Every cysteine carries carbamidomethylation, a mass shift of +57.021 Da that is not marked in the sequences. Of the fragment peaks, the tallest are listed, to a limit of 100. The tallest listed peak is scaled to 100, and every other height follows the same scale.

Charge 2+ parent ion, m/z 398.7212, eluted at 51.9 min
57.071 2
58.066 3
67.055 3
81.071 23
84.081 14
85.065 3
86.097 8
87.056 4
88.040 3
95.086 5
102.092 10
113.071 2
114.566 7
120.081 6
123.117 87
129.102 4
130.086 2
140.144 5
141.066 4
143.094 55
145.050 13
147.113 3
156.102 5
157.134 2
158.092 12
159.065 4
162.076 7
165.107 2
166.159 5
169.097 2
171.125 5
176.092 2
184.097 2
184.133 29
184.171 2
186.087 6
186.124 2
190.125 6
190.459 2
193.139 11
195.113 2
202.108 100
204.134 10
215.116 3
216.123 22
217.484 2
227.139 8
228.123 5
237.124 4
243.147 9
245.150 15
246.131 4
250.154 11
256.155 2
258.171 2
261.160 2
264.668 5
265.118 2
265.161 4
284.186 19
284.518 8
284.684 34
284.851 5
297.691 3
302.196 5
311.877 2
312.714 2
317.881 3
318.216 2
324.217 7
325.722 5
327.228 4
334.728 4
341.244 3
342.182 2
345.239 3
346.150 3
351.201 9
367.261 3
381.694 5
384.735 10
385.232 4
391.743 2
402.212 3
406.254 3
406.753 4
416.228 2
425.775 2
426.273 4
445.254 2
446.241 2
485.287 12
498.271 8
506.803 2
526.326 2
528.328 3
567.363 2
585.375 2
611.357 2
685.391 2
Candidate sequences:
* NALFFGK	90%
Molecular formula: C39H57N9O9; Matched intensity: 12%; Bonds covered: 5 of 6; Source protein: Mercuric reductase A (Esi_0098_0083, D7G9I3); Location: 252-258; Organism: Ectocarpus siliculosus; Order taken from the database: N1-A2
Labelled peaks: imm(K-17) 84.081, a2 158.092, y2 204.134, y3 351.201, y4 498.271, imm(L/I) 86.097, imm(F) 120.081, b2 186.087, a1 87.056, y1-18 129.102, y1 147.113, y2-18 186.124, y1-17 130.086, y5 611.357, b4 446.241

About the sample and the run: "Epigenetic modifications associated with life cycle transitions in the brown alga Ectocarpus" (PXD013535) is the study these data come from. The sample was prepared from Ectocarpus siliculosus. The sample: strain: Ec32; material: histones from isolated nuclei; extract: acid-extracted histones, SDS-PAGE gel band, protease digest. The digesting enzyme was trypsin. The instrument in this experiment was Q Exactive HF-X; ions were fragmented by HCD.